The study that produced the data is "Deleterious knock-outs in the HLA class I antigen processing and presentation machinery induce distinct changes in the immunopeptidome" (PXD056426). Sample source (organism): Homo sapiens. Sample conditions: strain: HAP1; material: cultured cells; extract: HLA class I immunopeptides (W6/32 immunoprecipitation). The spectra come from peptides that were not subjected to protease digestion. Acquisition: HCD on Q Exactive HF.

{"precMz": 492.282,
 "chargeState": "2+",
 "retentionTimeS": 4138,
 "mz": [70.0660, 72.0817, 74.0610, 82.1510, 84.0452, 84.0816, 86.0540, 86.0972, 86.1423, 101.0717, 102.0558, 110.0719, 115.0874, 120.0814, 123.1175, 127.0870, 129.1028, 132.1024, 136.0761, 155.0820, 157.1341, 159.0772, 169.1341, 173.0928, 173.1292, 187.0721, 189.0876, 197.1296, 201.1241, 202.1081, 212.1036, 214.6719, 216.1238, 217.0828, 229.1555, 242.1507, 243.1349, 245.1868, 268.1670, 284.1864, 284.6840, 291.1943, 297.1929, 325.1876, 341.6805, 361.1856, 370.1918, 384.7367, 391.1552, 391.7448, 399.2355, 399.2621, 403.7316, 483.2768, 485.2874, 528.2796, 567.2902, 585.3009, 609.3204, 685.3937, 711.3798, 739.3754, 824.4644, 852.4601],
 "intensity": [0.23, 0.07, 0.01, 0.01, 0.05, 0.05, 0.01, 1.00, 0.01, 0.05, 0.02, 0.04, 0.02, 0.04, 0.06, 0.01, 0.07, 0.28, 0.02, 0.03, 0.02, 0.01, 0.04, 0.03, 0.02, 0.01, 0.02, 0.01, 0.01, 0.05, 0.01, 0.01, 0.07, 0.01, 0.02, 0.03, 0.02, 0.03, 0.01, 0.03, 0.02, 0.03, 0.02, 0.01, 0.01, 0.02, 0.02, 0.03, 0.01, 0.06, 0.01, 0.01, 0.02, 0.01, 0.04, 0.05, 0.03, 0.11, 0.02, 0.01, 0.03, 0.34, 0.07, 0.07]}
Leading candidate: RELEGPGLL
Confidence: secure
Modified residues: none | Monoisotopic mass: 982.5447 Da | Bond coverage: 6 of 8 | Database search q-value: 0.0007 | From protein: Rho guanine nucleotide exchange factor 40 (ARHGEF40, Q8TER5) | Protein's organism: Homo sapiens | Neutral mass: 982.549 Da
Annotation: 70.0660 -> immonium P | 84.0452 -> immonium E-H2O | 86.0972 -> immonium L/I | 102.0558 -> immonium E | 127.0870 -> int(GP-CO) | 132.1024 -> y1 | 155.0820 -> int(GP) | 159.0772 -> int(EG-CO) | 187.0721 -> int(EG) | 212.1036 -> int(GPG) | 243.1349 -> int(EL) | 245.1868 -> y2 | 268.1670 -> int(PGL) | 325.1876 -> int(GPGL) | 341.6805 -> b6^2 | 361.1856 -> b7-H2O^2 | 370.1918 -> b7^2 | 399.2355 -> b3 | 399.2621 -> y4 | 483.2768 -> prec-H2O^2 | 528.2796 -> b4 | 567.2902 -> b5-H2O | 585.3009 -> b5 | 711.3798 -> a7 | 739.3754 -> b7 | 824.4644 -> a8 | 852.4601 -> b8